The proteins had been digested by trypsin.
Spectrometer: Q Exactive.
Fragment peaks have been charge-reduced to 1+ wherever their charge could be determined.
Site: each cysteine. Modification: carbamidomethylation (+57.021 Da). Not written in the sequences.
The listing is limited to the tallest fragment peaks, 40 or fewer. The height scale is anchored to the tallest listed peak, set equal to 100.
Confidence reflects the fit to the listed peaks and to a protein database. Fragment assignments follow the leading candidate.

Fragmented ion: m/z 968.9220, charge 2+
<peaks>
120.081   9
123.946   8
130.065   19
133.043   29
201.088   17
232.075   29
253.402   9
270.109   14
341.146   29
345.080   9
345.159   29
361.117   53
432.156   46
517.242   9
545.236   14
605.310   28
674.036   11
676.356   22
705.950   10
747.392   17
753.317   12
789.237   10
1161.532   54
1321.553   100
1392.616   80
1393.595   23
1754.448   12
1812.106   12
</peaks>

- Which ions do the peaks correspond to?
  - y5, 605.310
- y6, 676.356
- y7, 747.392
- y11, 1161.532
- y12, 1321.553
- y13, 1392.616
- b2, 201.088
- b3, 361.117
- b4, 432.156
- b5, 545.236
- a5, 517.242
- internal-CA, 232.075
- internal-CAL, 345.159
- imm(C(cam)), 133.043

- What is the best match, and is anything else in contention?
  AECALACGDNQAASEELK
Confidence: 99%

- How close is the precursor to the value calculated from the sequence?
  We calculate m/z 968.9224, so the error is -0.4 ppm.

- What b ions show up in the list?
  b2, b3, b4 and b5.

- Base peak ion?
  The peak at m/z 1321.553 is y12: the last 12 residues (CGDNQAASEELK), charge 1+.